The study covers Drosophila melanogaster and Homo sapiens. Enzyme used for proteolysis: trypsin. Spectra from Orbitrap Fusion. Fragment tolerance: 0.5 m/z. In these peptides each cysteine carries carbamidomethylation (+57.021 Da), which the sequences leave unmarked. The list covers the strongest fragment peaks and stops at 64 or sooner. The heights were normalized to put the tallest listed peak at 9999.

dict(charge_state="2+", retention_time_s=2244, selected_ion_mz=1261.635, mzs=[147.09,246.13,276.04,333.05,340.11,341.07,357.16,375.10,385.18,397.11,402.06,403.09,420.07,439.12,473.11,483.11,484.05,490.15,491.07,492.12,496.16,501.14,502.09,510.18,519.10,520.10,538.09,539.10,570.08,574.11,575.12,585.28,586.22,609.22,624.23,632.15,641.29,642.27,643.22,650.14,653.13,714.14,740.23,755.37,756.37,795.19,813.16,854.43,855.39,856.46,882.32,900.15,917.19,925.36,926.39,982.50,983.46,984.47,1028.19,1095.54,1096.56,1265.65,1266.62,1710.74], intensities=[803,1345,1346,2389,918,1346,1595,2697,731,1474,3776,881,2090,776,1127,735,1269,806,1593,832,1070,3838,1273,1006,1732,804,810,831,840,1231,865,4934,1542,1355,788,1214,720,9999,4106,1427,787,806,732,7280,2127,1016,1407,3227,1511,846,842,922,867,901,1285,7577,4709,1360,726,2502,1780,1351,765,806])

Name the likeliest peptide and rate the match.
  CDGSVMYSQGATGLIGAVLGPIEVK (confidence 0.99)

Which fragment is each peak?
y1 (147.09), y2 (246.13), y3 (375.10), y5 (585.28), y6 (642.27), y7 (755.37), y8 (854.43), y9 (925.36), y10 (982.50), y11 (1095.54), y13 (1265.65), b2 (276.04), b3 (333.05), b4 (420.07), b5 (519.10), b6 (650.14), b7 (813.16), b8 (900.15), b9 (1028.19), y3-H2O (357.16), b4-H2O (402.06), b5-H2O (501.14), b6-H2O (632.15), b7-H2O (795.19), b8-H2O (882.32), a5 (491.07), b4-H2O 13C (403.09), b5-H2O 13C (502.09), b5 13C (520.10), y5 13C (586.22), y6 13C (643.22), y7 13C (756.37), y8 13C (855.39), y10 13C (983.46), y11 13C (1096.56), y13 13C (1266.62)